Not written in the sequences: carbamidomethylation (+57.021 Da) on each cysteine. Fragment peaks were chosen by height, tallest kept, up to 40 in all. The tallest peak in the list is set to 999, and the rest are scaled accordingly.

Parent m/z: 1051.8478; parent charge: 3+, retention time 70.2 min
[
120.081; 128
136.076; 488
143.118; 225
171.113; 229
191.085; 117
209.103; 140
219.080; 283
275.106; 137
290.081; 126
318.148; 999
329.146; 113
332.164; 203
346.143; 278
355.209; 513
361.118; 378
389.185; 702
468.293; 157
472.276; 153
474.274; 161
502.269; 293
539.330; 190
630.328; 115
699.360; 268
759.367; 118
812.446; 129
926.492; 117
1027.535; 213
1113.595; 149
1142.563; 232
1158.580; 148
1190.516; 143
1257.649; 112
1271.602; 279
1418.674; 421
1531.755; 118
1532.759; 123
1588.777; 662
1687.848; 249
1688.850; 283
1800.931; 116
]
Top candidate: AVM[Oxidation]ALQEACEAYLVGLFEDTNLCAIHAK
How sure: firm, 99%
Mass error: +7.4 ppm
Explained intensity: 90%
From protein: Histone H3.1 (H3C1, P68431)
Neutral mass: 3152.522 Da
Residues the ladder does not order: A1-V2, A8-A11, H26-K28
Labelled peaks: 355.209 y3 | 468.293 y4 | 539.330 y5 | 699.360 y6 | 812.446 y7 | 926.492 y8 | 1027.535 y9 | 1142.563 y10 | 1271.602 y11 | 1418.674 y12 | 1531.755 y13 | 1588.777 y14 | 1687.848 y15 | 1800.931 y16 | 171.113 b2 | 318.148 b3 | 389.185 b4 | 502.269 b5 | 630.328 b6 | 759.367 b7 | 1190.516 b11 | 143.118 a2 | 474.274 a5 | 191.085 int M[Oxidation]A-CO | 209.103 int HA | 219.080 int M[Oxidation]A | 290.081 int CE | 329.146 int QEA | 332.164 int M[Oxidation]AL | 361.118 int EAC | 120.081 Imm-F | 136.076 Imm-Y | 1532.759 y13 isotope | 1688.850 y15 isotope

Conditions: The origin of the sample is Homo sapiens. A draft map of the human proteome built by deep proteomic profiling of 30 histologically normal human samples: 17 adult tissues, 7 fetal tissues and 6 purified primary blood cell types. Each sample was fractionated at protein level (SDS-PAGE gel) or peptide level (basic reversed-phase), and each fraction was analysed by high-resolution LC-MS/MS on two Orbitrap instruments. The sample: clinical group: histologically normal; time: fetal; material: testis; extract: basic reversed-phase peptide fractionation; method: basic reversed-phase fractionation, LTQ Orbitrap Elite; fraction: 19. Ion dissociation was performed by HCD.